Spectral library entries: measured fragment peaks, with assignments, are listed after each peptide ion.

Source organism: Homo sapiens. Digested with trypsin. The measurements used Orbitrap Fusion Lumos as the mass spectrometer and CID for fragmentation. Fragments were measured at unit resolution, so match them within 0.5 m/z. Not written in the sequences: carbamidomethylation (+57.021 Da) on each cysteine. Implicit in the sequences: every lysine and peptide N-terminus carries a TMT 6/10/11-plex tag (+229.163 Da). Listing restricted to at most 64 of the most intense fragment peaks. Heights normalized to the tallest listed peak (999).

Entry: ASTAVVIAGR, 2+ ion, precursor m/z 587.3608
175.12 81 y(1)
230.20 429
273.22 147 a(1)
286.18 120 y(3)-NH3
297.82 80
301.23 230 b(1)
315.26 82
343.26 228 y(7)++
361.49 86
376.31 249
379.74 185
388.47 150 b(2)
399.16 93 y(4)-NH3
411.89 117
416.30 124 y(4)
426.24 76
426.93 76
436.21 79
461.02 134
471.27 432 b(3)-H2O
489.20 167 b(3)
491.73 92
504.34 195
515.26 166 y(5)
542.40 176 b(4)-H2O
555.45 170
557.32 111
560.31 369 b(4)
561.96 95
564.58 105
565.36 548
566.31 215
569.34 245
570.51 571
572.27 355
575.56 462
577.19 445
578.40 988 prec-H2O++
581.31 99
614.43 212 y(6)
629.07 169
632.28 105
659.32 789 b(5)
685.47 235 y(7)
692.61 80
693.24 79
758.42 999 b(6)
759.36 112 b(6) isotope
760.50 75
786.43 280 y(8)
802.00 185
814.44 74
840.55 76
871.56 485 b(7)
873.61 699 y(9)
942.63 212 b(8)
944.49 252
945.52 82
999.88 298
1015.58 419
1016.57 690
1017.55 239
1018.55 681
1019.76 415
How sure: 0.99